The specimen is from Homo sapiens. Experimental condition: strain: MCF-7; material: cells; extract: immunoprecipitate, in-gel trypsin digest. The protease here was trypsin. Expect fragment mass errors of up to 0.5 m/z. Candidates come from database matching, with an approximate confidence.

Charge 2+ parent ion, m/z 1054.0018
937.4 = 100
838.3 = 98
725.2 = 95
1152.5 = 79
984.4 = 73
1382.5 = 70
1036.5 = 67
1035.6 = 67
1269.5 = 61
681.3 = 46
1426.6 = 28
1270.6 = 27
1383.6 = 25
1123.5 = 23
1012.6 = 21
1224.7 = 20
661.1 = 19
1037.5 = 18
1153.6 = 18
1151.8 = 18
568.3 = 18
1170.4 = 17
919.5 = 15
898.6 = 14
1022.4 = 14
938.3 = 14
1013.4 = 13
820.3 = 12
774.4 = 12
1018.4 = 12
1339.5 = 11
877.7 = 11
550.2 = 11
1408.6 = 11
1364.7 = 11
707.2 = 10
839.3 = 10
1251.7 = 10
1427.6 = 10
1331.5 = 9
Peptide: E[-18.0106]LQSQISDTSVVLSM[+15.9949]DNSR
Confidence: 75%
Alternatives: ELQS[-18.0106]QISDTSVVLSM[+15.9949]DNSR, 15%; anything else, 10%
The site of the modification is ambiguous.
Explained peaks for the leading candidate: y6 = 725.2, y7 = 838.3, y8 = 937.4, y9 = 1036.5, y10 = 1123.5, y12 = 1339.5, y13 = 1426.6, b5 = 568.3, b6 = 681.3, b9 = 984.4, b11 = 1170.4, b12 = 1269.5, b13 = 1382.5, y6-H2O = 707.2, y7-H2O = 820.3, y13-H2O = 1408.6, b5-H2O = 550.2, b11-H2O = 1152.5, b13-H2O = 1364.7, y7 13C = 839.3, y8 13C = 938.3, y9 13C = 1037.5, b11-H2O 13C = 1153.6, b12 13C = 1270.6, b13 13C = 1383.6, y13 13C = 1427.6